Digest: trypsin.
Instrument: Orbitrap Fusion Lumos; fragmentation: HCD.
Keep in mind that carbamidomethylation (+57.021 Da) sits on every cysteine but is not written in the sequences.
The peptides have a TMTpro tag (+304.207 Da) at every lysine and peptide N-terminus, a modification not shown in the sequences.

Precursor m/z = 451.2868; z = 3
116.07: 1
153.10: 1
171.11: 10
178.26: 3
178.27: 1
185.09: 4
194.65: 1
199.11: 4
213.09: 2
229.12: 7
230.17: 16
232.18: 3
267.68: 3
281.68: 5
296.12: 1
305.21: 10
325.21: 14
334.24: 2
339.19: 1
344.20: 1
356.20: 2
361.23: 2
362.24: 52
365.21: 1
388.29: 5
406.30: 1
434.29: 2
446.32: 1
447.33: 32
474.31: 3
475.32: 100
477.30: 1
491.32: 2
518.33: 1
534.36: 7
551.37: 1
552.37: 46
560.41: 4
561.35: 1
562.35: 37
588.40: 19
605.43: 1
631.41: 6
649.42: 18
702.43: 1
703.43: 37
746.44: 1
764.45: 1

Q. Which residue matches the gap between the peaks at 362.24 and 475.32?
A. The separation is 113.08, consistent with leucine or isoleucine (L/I) at residue mass 113.08.

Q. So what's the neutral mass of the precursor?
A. M = (m/z − 1.00728) × 3 = 1350.839 Da.

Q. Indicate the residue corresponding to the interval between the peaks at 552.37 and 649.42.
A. The distance between the peaks is 97.05, which fits the residue mass of proline (P), 97.05.

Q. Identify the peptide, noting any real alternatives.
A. GIIDPTK
Est. probability: 0.95

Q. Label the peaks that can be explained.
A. b2 = 475.32 | b1 = 362.24 | y2 = 552.37 | b4 = 703.43 | a2 = 447.33 | b3 = 588.40 | y3 = 649.42 | y3 2+ = 325.21 | tag ion = 305.21 | internal PT-CO = 171.11 | internal ID = 229.12 | y2-H2O = 534.36 | y3-H2O = 631.41 | internal DP-CO = 185.09 | a3 = 560.41 | internal PT = 199.11 | y2-H2O 2+ = 267.68 | internal DP = 213.09 | y1-NH3 = 434.29 | a1 = 334.24 | y4-H2O = 746.44 | y4 = 764.45

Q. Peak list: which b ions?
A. b1, b2, b3 and b4.